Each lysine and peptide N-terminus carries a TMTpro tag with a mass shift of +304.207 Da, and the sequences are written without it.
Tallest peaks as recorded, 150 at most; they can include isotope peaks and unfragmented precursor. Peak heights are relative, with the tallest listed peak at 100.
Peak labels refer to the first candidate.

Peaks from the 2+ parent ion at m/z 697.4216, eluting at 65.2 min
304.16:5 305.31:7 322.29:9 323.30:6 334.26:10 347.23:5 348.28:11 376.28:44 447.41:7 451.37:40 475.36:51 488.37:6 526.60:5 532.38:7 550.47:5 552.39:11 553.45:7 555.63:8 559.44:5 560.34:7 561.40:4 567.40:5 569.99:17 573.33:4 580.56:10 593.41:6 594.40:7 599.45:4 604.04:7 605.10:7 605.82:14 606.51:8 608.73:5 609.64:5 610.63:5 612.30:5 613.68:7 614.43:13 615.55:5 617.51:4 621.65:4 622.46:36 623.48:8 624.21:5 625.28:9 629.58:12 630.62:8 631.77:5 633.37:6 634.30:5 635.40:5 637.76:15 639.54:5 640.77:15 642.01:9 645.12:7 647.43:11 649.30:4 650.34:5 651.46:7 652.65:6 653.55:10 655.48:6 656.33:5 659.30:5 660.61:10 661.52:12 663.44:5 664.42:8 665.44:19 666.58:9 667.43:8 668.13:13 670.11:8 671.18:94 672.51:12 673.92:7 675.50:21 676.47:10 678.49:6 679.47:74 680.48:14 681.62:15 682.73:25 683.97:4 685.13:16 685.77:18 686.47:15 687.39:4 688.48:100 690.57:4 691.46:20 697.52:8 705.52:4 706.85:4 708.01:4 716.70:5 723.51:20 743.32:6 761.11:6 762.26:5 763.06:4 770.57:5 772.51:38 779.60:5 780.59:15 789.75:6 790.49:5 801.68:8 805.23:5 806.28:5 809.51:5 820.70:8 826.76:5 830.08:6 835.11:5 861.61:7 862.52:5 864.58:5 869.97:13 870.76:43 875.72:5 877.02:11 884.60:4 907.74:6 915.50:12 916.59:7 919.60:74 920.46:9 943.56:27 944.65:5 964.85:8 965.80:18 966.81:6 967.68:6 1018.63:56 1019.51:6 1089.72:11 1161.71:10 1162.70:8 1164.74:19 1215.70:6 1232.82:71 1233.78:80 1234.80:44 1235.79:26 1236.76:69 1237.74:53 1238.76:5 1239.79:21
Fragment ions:
348.28 → a1
376.28 → b1
447.41 → a2
451.37 → y1
475.36 → b2
594.40 → a3
614.43 → y2
615.55 → y2+i
622.46 → b3
623.48 → b3+i
688.48 → prec-18^2
705.52 → b4-18
723.51 → b4
772.51 → y4
780.59 → b5
919.60 → y5
920.46 → y5+i
943.56 → b6
944.65 → b6+i
1018.63 → y6
1019.51 → y6+i
Rank 1: AVFTGYK
Reliability: high
Elemental formula: C54[13C]14H106N10[15N]4O16 | Monoisotopic mass: 1392.8262 Da | Precursor mass error: +1.7 ppm | Bond coverage: 6 of 6 | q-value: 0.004 | Protein: Large ribosomal subunit protein eL33 (RpL35A, Q9VNB9) | Position in protein: 54-60 | Species: Drosophila melanogaster | Observed mass: 1392.829 Da

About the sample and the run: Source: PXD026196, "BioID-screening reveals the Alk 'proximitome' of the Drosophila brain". The sample material stems from Drosophila melanogaster. The study maps proteins in proximity to the receptor tyrosine kinase Alk in the Drosophila larval brain by in vivo proximity labelling with BirA*, TurboID and miniTurbo fused to endogenous Alk via CRISPR/Cas9 knock-in. Biotinylated proteins were enriched on streptavidin and quantified by multiplexed TMTpro LC-MS/MS against control brains. Recorded for this sample: material: larval brain; extract: streptavidin pull-down of biotinylated proteins. Protein digestion was performed with trypsin. The fragmentation method was CID, and the measurements were made on Orbitrap Fusion Lumos. Fragment tolerance: 0.5 m/z.